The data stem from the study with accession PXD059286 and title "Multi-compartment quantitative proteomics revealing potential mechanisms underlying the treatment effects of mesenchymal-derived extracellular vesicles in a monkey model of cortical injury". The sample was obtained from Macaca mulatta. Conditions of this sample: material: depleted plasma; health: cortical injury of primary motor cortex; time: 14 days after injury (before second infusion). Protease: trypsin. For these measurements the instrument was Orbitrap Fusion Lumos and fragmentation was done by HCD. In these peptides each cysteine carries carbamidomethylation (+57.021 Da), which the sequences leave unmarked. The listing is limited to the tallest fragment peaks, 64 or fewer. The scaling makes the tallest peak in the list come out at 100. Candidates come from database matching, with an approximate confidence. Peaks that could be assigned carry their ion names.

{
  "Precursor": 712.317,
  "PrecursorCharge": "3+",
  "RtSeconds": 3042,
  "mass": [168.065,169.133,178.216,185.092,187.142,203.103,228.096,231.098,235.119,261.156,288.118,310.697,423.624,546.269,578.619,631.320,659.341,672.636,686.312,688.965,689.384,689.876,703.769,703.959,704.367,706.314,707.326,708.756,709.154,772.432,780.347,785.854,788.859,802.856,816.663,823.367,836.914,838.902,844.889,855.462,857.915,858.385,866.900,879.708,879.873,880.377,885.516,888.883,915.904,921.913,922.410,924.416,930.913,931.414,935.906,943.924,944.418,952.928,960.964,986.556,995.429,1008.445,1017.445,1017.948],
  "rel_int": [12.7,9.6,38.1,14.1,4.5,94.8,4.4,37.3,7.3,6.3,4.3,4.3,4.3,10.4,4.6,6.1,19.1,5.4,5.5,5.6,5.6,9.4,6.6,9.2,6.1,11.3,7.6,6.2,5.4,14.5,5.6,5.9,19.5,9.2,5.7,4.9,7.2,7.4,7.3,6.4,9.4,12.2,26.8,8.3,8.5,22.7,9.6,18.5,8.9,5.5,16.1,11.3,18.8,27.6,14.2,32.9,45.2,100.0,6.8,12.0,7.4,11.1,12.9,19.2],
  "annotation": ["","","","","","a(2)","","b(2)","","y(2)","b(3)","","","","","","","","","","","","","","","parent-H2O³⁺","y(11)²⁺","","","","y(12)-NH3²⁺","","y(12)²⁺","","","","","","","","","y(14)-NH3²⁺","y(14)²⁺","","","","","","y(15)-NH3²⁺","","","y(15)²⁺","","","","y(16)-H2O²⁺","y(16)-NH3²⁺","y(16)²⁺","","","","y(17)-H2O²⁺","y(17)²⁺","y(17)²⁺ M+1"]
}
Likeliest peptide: TEGDGVYTLNNEKQWTNK plus a calcium ion in place of two protons (+37.947 Da), site not determined
Confidence: 40%
Measured neutral mass: 2133.929 Da